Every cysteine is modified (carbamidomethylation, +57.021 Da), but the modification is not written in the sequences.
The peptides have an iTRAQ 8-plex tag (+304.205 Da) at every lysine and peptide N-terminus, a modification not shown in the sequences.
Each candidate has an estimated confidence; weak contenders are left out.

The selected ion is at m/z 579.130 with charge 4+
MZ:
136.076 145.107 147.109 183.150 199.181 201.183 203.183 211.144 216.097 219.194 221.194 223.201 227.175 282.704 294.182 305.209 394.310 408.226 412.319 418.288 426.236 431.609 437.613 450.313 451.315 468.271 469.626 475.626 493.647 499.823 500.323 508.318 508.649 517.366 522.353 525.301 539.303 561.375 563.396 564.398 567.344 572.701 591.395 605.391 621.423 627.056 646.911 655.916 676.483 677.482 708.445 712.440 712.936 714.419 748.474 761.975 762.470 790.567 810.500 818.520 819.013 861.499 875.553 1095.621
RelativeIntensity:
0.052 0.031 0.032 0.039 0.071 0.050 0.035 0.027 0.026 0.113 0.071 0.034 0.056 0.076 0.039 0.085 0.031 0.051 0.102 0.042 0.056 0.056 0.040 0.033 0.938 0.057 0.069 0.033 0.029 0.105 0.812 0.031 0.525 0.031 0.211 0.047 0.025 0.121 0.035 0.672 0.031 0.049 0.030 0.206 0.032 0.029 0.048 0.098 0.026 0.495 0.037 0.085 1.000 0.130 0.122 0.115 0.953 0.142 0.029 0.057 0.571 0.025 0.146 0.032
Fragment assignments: 136.076 imm(Y); 183.150 internal PI-CO; 199.181 internal LL-CO; 211.144 internal PI; 216.097 internal TN; 227.175 internal LL; 282.704 y2^2; 305.209 tag ion; 451.315 y1; 468.271 b1; 500.323 b3^2; 525.301 internal PITNV; 564.398 y2; 567.344 b2; 605.391 b5^2; 646.911 b6-H2O^2; 655.916 b6^2; 677.482 y3; 712.936 b7^2; 762.470 b8^2; 790.567 y4; 810.500 b9-NH3^2; 819.013 b9^2; 875.553 b10^2
Interpretation: YVKPITNVLLLK - 99%
Modifications: only the fixed ones | Matched intensity: 70% | Bond coverage: 10 of 11 | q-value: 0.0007 | Protein match: eIF3a PCI domain-containing protein (PTTT1_LOCUS14259, A0A8J9S3E1) | Position in protein: 243-254 | Observed mass: 2312.491 Da

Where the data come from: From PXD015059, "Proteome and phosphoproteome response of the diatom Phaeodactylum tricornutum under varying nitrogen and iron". Sample source (organism): Phaeodactylum tricornutum. Conditions of this sample: material: cells. The protease here was trypsin. The experiment used LTQ Orbitrap Velos as its mass spectrometer.